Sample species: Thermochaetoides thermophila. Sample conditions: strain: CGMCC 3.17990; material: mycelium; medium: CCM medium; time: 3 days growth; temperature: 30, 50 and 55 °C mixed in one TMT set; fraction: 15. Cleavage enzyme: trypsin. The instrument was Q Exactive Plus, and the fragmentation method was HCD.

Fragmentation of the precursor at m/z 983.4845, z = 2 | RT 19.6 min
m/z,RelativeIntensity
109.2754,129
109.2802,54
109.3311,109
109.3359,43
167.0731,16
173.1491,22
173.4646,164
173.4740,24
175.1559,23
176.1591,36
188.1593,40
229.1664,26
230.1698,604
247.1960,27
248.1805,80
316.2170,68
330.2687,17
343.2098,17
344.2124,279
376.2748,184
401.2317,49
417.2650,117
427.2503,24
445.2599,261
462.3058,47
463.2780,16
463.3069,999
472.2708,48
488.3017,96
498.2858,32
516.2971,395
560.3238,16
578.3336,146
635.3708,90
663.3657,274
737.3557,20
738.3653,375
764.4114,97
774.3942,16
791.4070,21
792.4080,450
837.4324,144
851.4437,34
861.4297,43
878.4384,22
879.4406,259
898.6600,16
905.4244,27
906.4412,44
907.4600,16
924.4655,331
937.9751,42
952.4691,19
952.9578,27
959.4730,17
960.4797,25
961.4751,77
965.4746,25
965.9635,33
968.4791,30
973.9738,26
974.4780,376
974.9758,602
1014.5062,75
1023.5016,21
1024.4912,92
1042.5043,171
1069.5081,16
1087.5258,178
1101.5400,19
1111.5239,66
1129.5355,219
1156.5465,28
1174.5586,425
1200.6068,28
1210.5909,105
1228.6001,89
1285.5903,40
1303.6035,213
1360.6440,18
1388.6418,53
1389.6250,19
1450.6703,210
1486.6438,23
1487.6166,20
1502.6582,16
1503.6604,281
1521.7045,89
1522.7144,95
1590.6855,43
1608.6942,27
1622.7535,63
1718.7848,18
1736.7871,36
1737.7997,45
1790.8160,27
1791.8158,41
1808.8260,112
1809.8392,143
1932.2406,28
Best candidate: [TMT6plex]-NTAFESYSVC[Carbamidomethyl]DSK[TMT6plex] (99%)
Modified residues: a TMT 6/10/11-plex tag on the N-terminus, carbamidomethylation on C10 and a TMT 6/10/11-plex tag on K13
Molecular formula: C79[13C]8H134N18[15N]2O29S
Calculated monoisotopic mass: 1964.9555 Da
Precursor error: -0.6 ppm
Protein's organism: Chaetomium thermophilum
Neutral mass: 1964.954 Da
Order not shown by the fragments: none
Labelled peaks: cleaved tag at 230.17, a1 at 316.22, b1 at 344.21, y1 at 376.27, a2 at 417.27, b2-H2O at 427.25, b2 at 445.26, y2 at 463.31, a3 at 488.30, b3-H2O at 498.29, b3 at 516.30, y3-H2O at 560.32, y3 at 578.33, a4 at 635.37, b4 at 663.37, y4 at 738.37, a5 at 764.41, b5-H2O at 774.39, b5 at 792.41, y5 at 837.43, a6 at 851.44, b6-H2O at 861.43, b6 at 879.44, y6 at 924.47, p-H2O++ at 974.48, p-NH3++ at 974.98, a7 at 1014.51, b7-H2O at 1024.49, b7 at 1042.50, y7-H2O at 1069.51, y7 at 1087.53, a8 at 1101.54, b8-H2O at 1111.52, b8 at 1129.54, y8-H2O at 1156.55, y8 at 1174.56, a9 at 1200.61, b9-H2O at 1210.59, b9 at 1228.60, y9-H2O at 1285.59, y9 at 1303.60, a10 at 1360.64, b10 at 1388.64, y10 at 1450.67, b11-NH3 at 1486.64, b11 at 1503.66, y11 at 1521.70, y11 isotope at 1522.71, b12 at 1590.69, y12 at 1622.75